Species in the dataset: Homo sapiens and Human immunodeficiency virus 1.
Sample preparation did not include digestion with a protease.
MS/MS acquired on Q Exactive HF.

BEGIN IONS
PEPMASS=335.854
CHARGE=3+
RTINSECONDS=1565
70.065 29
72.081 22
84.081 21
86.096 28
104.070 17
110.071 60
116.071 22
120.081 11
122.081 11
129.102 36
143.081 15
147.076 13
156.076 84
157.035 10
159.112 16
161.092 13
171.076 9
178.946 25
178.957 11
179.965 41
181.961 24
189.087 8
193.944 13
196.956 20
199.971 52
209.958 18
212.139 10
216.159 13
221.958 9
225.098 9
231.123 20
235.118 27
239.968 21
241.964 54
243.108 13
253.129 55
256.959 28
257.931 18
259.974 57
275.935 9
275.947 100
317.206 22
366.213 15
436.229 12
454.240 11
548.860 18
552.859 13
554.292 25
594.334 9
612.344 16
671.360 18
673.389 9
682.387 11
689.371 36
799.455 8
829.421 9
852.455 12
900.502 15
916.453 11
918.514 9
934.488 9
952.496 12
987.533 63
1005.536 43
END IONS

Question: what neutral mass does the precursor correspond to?
The expression (m/z − 1.00728) × 3 evaluates to 1004.540 Da.

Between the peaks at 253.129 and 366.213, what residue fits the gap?
The distance between the peaks is 113.084, which fits the residue mass of leucine or isoleucine (L/I), 113.084.

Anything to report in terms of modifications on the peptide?
No, none.

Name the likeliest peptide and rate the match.
1. STKHSVIPH [high, 99%]

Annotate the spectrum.
70.065 is immonium P, 72.081 is immonium V, 84.081 is immonium K-NH3, 86.096 is immonium L/I, 110.071 is immonium H, 156.076 is y1, 161.092 is a2, 171.076 is b2-H2O, 189.087 is b2, 235.118 is y2-H2O, 253.129 is y2, 366.213 is y3, 436.229 is b4-H2O, 454.240 is b4, 671.360 is y6-H2O, 689.371 is y6, 799.455 is y7-H2O, 900.502 is y8-H2O, 918.514 is y8

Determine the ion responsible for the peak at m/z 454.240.
At m/z 454.240 the ion is b4, which denotes the first 4 residues (STKH), charge 1+.